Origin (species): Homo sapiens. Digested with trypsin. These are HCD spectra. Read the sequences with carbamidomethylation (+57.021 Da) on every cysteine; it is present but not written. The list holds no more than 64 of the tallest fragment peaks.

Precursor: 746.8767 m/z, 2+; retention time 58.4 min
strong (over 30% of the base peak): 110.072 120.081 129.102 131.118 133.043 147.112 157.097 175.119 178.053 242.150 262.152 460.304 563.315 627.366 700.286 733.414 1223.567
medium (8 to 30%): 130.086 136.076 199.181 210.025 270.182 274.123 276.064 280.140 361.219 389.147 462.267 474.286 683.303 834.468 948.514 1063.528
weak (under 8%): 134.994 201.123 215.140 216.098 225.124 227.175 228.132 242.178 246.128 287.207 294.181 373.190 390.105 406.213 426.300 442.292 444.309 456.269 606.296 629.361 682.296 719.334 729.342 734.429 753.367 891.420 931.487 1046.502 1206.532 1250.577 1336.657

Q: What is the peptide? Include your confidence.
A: [+43.0058]-IICDNTGITTVSR
Probability: 99%

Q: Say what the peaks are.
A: a1 (129.10), b1 (157.10), y7 (733.41), y5 (563.32), y11 (1223.57), imm C(cam) (133.04), y2 (262.15), y1 (175.12), y10 (1063.53), y9 (948.51), internal IC (274.12), y8 (834.47), y4 (462.27), internal CD (276.06), b2 (270.18), internal ICD (389.15), y3 (361.22), y12 (1336.66), internal IC-CO (246.13), y11-NH3 (1206.53), internal NT (216.10), internal CDN (390.11), y10-NH3 (1046.50), y9-NH3 (931.49), internal TV (201.12), internal IT (215.14)

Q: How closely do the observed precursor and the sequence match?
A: Theoretical m/z = 746.8748, thus error = +2.5 ppm.